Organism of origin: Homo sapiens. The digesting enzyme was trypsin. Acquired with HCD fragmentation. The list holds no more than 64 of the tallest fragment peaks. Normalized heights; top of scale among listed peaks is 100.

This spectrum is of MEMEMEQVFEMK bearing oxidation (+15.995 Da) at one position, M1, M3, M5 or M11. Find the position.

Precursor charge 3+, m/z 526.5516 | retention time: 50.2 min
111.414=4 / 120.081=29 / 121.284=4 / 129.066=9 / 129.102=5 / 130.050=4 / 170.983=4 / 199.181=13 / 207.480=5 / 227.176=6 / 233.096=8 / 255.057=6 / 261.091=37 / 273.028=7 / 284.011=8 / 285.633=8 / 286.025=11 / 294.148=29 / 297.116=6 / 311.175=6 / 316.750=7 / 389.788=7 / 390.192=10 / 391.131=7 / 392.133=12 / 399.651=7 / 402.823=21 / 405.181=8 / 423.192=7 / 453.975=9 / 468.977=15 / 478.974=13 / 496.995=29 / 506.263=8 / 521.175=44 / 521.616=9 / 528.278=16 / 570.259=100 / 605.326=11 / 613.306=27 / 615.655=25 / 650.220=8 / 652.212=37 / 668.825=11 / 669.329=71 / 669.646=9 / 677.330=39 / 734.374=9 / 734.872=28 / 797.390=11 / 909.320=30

M11 is the site: MEMEMEQVFEM(+15.99)K. The site that agrees with y4 at 570.259, b5 at 652.212 and y5 at 669.329 is M11 and not M5. Checked against b4 at 521.175, y4 at 570.259 and y5 at 669.329: M11 fits, no fit for M3. The signal assigned to b4 at 521.175, y4 at 570.259 and y5 at 669.329 is compatible with M11 and not with M1.

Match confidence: near certain, 99%
Peaks accounted for:
294.148 y2
423.192 y3
570.259 y4
285.633 y4^2
669.329 y5
797.390 y6
261.091 b2
392.133 b3
521.175 b4
652.212 b5
909.320 b7
129.102 y1-18
405.181 y3-18
506.263 y4-64
390.192 y6-18^2
233.096 a2
120.081 Imm-F